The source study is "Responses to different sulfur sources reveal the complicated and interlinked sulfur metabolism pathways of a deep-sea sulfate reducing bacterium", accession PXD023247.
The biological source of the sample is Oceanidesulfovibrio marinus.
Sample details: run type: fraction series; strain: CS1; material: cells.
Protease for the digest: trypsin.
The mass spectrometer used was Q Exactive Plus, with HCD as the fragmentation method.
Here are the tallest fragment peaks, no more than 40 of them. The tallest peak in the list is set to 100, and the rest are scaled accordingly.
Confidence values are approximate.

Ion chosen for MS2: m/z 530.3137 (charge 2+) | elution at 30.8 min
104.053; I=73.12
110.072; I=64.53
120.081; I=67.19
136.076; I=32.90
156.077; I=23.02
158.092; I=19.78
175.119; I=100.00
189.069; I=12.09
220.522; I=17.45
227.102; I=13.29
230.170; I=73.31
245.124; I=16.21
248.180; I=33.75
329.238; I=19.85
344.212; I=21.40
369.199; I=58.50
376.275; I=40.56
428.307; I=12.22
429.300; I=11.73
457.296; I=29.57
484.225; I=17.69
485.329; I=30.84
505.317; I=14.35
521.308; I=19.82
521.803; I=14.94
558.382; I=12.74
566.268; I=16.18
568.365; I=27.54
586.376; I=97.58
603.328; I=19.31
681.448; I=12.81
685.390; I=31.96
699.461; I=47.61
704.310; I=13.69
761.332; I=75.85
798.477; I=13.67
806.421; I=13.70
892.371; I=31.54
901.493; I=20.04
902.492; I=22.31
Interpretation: [+229.1629]-NLPMISR [almost certain]
Modified residues: a TMT 6/10/11-plex tag on the N-terminus
Molecular formula: C43[13C]4H83N12[15N]O12S
Calculated monoisotopic mass: 1058.6109 Da
Backbone bonds with an ion: 5 of 6
Stretches of unproven order: P3-M4
Fragment assignments: M immonium 104.053, y1-17 158.092, y1 175.119, cleaved tag 230.170, y2-17 245.124, b1 344.212, a2 429.300, b2 457.296, precursor-18^2 521.308, precursor-17^2 521.803, y5 603.328, b4 685.390, b5 798.477